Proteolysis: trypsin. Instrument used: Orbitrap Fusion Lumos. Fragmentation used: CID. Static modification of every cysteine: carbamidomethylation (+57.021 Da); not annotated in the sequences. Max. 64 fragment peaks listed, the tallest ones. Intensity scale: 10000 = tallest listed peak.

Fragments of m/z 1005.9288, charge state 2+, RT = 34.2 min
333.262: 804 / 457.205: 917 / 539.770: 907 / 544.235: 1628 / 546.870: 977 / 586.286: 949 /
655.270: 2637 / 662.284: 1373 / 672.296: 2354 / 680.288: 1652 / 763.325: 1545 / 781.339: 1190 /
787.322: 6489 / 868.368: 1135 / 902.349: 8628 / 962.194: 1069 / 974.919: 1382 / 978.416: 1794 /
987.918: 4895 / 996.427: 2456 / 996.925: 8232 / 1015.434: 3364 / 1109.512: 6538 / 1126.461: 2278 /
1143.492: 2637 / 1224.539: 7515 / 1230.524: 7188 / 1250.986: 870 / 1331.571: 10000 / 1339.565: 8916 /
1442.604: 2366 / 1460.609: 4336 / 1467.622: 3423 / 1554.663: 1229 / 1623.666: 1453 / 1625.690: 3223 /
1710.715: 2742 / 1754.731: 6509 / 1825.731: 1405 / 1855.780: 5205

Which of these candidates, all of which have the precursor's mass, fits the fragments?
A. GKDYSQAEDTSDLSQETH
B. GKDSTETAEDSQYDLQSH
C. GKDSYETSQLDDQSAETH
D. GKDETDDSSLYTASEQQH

C, that is, GKDSYETSQLDDQSAETH. Matched b and y ions per candidate: 6 for A, 4 for B, 25 for C and 3 for D.

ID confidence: very strong, 99%
Identified fragments: 457.205 y4+; 544.235 y5+; 655.270 y6-NH3+; 662.284 b6-H2O+; 672.296 y6+; 680.288 b6+; 763.325 b7-H2O+; 781.339 b7+; 787.322 y7+; 868.368 b8+; 902.349 y8+; 978.416 b9-H2O+; 996.427 b9+; 996.925 prec-H2O++; 1015.434 y9+; 1109.512 b10+; 1126.461 y10-NH3+; 1143.492 y10+; 1224.539 b11+; 1230.524 y11+; 1331.571 y12+; 1339.565 b12+; 1442.604 y13-H2O+; 1460.609 y13+; 1467.622 b13+; 1554.663 b14+; 1623.666 y14+; 1625.690 b15+; 1710.715 y15+; 1754.731 b16+; 1825.731 y16+; 1855.780 b17+